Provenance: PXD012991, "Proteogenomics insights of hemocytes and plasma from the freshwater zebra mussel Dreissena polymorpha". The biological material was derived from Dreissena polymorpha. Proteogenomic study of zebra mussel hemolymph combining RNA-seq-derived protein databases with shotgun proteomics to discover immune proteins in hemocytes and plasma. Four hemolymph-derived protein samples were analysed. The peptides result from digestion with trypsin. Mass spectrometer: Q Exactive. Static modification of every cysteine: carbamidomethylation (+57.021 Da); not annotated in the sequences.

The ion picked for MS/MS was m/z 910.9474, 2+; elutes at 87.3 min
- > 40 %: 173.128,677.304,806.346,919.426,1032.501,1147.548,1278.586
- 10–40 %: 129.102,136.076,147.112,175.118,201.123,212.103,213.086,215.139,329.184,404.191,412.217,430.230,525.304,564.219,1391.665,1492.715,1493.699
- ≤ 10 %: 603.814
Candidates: {"SLQTLMDLLEICGGDR": "99%"}
Monoisotopic mass: 1819.8808 Da
Precursor error: -0.3 ppm
Matched intensity: 85%
Protein's organism: Dreissena polymorpha
Observed mass: 1819.880 Da
Residues whose order the peaks leave open: S1-L2, G13-D15
Peaks accounted for: 1278.586 [y_11+], 1147.548 [y_10+], 806.346 [y_7+], 919.426 [y_8+], 1032.501 [y_9+], 173.128 [a_2+], 677.304 [y_6+], 175.118 [y_1+], 564.219 [y_5+], 1492.715 [y_13+], 1391.665 [y_12+], 201.123 [b_2+], 412.217 [b_4-H2O+], 215.139 [int(TL)], 430.230 [b_4+], 525.304 [b_5-H2O+], 329.184 [b_3+], 404.191 [y_4+]